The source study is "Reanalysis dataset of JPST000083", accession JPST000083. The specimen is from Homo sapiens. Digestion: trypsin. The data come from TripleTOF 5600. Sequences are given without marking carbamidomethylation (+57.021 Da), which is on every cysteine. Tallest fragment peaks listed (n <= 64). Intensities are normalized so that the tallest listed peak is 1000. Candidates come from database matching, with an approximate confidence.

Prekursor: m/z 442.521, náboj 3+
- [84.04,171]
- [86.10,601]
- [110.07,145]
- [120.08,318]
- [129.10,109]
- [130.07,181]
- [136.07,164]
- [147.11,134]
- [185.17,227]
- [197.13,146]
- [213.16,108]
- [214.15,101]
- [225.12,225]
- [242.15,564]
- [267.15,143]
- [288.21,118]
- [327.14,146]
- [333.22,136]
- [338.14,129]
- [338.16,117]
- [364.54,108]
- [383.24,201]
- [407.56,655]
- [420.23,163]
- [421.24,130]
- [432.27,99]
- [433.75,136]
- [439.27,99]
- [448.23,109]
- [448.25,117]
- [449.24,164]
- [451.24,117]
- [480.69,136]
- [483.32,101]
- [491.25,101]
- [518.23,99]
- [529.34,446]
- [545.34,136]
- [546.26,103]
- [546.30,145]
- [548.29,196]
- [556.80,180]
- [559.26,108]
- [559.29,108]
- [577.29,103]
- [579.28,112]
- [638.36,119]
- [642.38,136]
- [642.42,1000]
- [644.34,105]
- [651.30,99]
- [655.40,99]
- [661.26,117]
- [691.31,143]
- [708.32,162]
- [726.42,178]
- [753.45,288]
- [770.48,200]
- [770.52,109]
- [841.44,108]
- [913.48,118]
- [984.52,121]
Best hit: YYYQGCASWK
Confidence in the match: 90%
Modified residues: only the fixed ones | Monoisotopic mass: 1324.5547 Da | Share of listed intensity explained: 10% | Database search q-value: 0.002 | Protein match: 5'-3' exoribonuclease 2 (XRN2, Q9H0D6) | Taxon: Homo sapiens | Precursor neutral mass: 1324.541 Da | Residues the ladder does not order: Y3-Q4, C6-A7, S8-W9
Assigned peaks: 84.04 [immonium Q-NH3]; 129.10 [y1-H2O]; 136.07 [immonium Y]; 147.11 [y1]; 327.14 [b2]; 420.23 [y3]; 651.30 [y5]; 708.32 [y6]